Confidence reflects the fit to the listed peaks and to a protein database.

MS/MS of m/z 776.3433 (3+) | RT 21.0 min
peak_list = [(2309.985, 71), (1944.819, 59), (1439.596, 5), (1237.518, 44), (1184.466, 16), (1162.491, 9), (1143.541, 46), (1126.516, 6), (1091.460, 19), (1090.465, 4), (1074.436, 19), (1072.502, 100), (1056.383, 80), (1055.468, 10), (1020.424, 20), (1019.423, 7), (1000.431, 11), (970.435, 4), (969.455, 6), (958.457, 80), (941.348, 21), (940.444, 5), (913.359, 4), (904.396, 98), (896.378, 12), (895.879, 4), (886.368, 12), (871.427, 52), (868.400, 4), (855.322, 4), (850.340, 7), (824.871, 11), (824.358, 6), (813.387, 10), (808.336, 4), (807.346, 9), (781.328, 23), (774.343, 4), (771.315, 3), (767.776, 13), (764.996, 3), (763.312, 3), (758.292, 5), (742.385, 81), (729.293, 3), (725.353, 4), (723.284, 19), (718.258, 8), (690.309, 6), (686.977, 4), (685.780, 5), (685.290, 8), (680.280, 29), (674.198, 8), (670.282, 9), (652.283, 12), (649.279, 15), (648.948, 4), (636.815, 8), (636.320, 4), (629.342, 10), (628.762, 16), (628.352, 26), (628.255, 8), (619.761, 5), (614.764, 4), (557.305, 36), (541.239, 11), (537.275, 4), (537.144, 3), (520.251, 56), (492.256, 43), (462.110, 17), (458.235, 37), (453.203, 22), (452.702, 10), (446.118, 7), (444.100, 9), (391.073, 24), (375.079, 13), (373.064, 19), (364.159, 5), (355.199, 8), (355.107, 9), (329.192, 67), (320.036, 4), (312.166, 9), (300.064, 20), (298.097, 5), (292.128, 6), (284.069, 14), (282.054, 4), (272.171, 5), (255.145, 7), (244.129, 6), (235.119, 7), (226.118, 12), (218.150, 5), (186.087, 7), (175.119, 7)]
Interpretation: [-17.0265]-QSALHC[+57.0215]TC[+57.0215]DKANSENAVEGPR (confidence 0.99)
Molecular formula: C92H147N31O36S2
Theoretical neutral mass: 2326.0066 Da
Intensity explained: 65%
Cleavages seen: 17 of 20
Taxon: Sordaria macrospora
Precursor neutral mass: 2326.008 Da
Stretches of unproven order: Q1-L4
Fragment assignments:
1072.502 y10
904.396 y16(2+)
742.385 y7
958.457 y9
1056.383 b9
329.192 y3
1944.819 y17
520.251 b5
871.427 y8
1143.541 y11
1237.518 b11-18
492.256 a5
458.235 y4
557.305 y5
680.280 b6
628.352 y6
781.328 b7
941.348 b8
1184.466 b10
652.283 a6
1055.468 y10-17
312.166 y3-17
628.255 b11(2+)
685.290 b12(2+)
255.145 y2-17
850.340 b15(2+)
186.087 int. AN
175.119 y1
1019.423 b19-18(2+)
244.129 int. DK
1126.516 y11-17
824.358 y15(2+)
619.761 b11-17(2+)
940.444 y9-18
298.097 int. HC[+57.0215]
272.171 y2
895.879 y16-17(2+)
636.320 y12(2+)
913.359 a8
725.353 y7-17
537.144 int. C[+57.0215]TC[+57.0215]D
763.312 b7-18

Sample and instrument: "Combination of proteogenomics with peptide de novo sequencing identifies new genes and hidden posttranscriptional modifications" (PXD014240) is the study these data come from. This sample is of Sordaria macrospora origin. Experimental condition: strain: R19027 (wild type); genotype: wild type; genome: PRJNA391581; material: mycelium; time: 7 days; medium: BMM liquid medium; method: trypsin digestion, pH 8. Enzyme used for proteolysis: trypsin.